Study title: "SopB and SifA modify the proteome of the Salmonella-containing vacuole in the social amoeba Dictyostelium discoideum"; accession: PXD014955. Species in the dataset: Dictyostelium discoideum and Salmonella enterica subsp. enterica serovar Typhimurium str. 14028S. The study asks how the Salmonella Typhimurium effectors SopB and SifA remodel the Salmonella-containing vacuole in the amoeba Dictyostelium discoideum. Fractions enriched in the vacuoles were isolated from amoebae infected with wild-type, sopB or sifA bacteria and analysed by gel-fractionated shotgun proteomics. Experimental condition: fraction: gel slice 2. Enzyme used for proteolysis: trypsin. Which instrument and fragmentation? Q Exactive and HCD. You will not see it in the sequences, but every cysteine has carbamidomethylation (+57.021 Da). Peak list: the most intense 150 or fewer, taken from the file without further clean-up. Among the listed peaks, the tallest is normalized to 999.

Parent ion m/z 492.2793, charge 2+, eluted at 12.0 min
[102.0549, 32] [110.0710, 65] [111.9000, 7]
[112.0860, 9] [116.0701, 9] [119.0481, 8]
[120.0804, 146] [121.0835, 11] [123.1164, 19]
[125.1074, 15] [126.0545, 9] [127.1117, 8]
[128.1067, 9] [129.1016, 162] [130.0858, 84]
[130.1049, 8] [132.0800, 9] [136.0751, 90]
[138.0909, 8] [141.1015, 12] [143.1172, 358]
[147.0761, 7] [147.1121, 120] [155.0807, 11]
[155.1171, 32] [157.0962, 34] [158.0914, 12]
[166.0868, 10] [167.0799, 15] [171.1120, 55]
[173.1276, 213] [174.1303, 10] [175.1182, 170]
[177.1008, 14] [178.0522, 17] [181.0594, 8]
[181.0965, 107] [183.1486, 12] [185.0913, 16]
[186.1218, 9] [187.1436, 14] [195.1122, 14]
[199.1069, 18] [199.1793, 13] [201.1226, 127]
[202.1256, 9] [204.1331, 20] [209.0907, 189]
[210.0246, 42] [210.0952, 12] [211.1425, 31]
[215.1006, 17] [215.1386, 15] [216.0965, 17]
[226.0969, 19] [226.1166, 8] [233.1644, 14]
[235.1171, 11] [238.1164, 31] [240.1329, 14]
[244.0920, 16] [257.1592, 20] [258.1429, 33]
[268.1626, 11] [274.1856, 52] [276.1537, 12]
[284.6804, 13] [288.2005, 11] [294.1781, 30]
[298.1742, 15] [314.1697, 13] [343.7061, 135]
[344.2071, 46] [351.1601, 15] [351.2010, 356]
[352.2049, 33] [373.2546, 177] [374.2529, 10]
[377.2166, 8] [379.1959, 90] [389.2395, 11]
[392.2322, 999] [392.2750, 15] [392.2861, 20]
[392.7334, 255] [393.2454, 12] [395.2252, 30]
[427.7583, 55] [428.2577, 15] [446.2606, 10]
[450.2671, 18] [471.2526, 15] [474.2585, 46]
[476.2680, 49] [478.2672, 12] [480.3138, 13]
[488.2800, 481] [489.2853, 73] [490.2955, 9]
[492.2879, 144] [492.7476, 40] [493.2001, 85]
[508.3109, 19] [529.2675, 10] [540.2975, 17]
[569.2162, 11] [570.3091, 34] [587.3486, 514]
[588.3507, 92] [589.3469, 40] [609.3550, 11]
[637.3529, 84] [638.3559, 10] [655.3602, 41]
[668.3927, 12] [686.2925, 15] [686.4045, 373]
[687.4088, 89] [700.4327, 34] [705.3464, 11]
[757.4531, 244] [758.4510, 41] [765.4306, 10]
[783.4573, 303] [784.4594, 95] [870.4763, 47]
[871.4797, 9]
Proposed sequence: EPGLVDVVR
Certainty: very strong
Mods: none
Elemental formula: C43H74N12O14
Backbone bonds with an ion: 8 of 8
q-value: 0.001
Protein match: Calcium-transporting ATPase PAT1 (patA, P54678)
Species: Dictyostelium discoideum
Measured neutral mass: 982.544 Da
Peak labels: y5 at 587.3486, y4 at 488.2800, y7 at 757.4531, b2-H2O at 209.0907, y3 at 373.2546, y1 at 175.1182, y5 M+1 at 588.3507, b4-H2O at 379.1959, y4 M+1 at 489.2853, y8++ at 427.7583, y2 at 274.1856, y7 M+1 at 758.4510, y6 at 700.4327, a1 at 102.0549, y5++ at 294.1781, y2-NH3 at 257.1592, a2 at 199.1069, y8++ M+1 at 428.2577, y4-NH3 at 471.2526, int(VDV) at 314.1697, b5-H2O at 478.2672, b2-H2O M+1 at 210.0952, y1-NH3 at 158.0914, int(PGL) at 268.1626, immonium R-NH3 at 112.0860